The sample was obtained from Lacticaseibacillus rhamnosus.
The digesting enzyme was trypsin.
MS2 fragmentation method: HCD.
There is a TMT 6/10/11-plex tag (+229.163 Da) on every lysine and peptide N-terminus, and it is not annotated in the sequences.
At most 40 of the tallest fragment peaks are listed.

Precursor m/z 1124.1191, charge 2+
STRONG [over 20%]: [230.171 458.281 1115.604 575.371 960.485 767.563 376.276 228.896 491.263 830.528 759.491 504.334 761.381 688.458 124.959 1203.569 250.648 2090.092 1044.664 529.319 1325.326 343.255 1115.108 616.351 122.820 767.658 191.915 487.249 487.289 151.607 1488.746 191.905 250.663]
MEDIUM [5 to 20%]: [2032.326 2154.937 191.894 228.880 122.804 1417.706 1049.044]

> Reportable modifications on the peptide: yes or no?
None.

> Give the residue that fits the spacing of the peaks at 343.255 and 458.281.
Measured gap 115.026 versus residue mass 115.027: a match to aspartate (D).

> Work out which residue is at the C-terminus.
K, that is, lysine.

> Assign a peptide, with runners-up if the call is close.
1. LDASGTADQDTLAALAQK, 0.99

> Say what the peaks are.
cleaved tag 230.171
b1 343.255
y1 376.276
b2 458.281
y2 504.334
b3 529.319
y3 575.371
b4 616.351
y4 688.458
y5 759.491
y6 830.528
b8 960.485
y8 1044.664
prec-H2O²⁺ 1115.108
prec-NH3²⁺ 1115.604
b10 1203.569
b12 1417.706
b13 1488.746

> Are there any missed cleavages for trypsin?
No, none.

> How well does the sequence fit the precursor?
Since the calculated m/z is 1124.1153, the error works out to +3.4 ppm.

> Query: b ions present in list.
b1, b2, b3, b4, b8, b10, b12 and b13.